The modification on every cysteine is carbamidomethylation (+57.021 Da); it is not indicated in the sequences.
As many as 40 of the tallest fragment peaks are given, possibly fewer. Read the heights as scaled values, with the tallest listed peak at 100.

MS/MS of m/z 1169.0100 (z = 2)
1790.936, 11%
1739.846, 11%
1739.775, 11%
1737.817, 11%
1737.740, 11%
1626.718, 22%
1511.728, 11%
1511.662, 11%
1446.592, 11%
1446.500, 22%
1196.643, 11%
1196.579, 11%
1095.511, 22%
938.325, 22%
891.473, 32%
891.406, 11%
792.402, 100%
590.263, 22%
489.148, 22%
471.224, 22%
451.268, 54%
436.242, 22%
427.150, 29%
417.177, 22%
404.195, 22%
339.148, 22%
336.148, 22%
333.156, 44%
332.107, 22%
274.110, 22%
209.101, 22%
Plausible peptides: {"NAFACFDEEGTGFVPEDYLR": "90%"}
PTMs: only the fixed ones | Calculated monoisotopic mass: 2336.0056 Da | Observed mass: 2336.005 Da | Order not shown by the fragments: N1-F3, C5-F6, E8-G10, T11-F13, P15-D17, Y18-R20
Fragment ions: y6+ (792.402), y3+ (451.268), b3+ (333.156), y7+ (891.473), b4+ (404.195), b8-NH3+ (938.325), y14+ (1626.718), y10+ (1196.579), y13+ (1511.728)

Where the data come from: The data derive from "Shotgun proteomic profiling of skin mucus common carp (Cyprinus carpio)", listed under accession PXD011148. Organism(s): Cyprinus carpio. Enzymatic digestion was performed using trypsin. MS instrument: TripleTOF 5600.